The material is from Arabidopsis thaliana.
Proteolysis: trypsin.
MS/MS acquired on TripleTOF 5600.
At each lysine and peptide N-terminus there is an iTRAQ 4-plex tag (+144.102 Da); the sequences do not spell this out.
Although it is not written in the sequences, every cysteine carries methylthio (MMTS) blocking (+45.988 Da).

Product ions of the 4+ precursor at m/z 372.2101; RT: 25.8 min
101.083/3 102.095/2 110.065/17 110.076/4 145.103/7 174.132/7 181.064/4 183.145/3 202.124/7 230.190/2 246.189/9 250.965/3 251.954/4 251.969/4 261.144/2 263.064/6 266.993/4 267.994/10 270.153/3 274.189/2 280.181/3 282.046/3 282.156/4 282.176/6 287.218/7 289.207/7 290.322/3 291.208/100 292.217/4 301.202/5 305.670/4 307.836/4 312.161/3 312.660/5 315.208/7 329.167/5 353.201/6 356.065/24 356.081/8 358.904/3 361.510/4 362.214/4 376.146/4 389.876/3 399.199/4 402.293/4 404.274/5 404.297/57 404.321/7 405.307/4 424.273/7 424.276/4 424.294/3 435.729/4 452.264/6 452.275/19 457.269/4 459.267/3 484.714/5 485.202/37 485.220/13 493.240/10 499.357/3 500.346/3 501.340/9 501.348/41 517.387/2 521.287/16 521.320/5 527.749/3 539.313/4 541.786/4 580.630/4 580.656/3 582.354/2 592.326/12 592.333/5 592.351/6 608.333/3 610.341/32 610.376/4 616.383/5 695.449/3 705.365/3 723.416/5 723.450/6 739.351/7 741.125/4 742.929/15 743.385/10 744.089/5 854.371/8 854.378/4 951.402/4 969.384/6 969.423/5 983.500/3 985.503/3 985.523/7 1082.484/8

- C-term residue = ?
  Lysine, i.e. K.

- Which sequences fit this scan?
  HAVSAIM(ox)DPIK - high, 99%

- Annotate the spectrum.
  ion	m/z
b4-H2O²⁺	261.144
b4²⁺	270.153
y1-NH3	274.189
y1	291.208
b5²⁺	305.670
b2	353.201
b6²⁺	362.214
y2	404.297
a3	424.276
b7²⁺	435.729
b3	452.275
b8²⁺	493.240
y3	501.348
b4-H2O	521.287
b4	539.313
b5-H2O	592.333
b5	610.341
y4	616.383
b6	723.416
b8	985.503

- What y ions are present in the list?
  y1, y2, y3 and y4.

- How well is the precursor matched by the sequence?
  Calc. m/z 372.2139, error -10.2 ppm.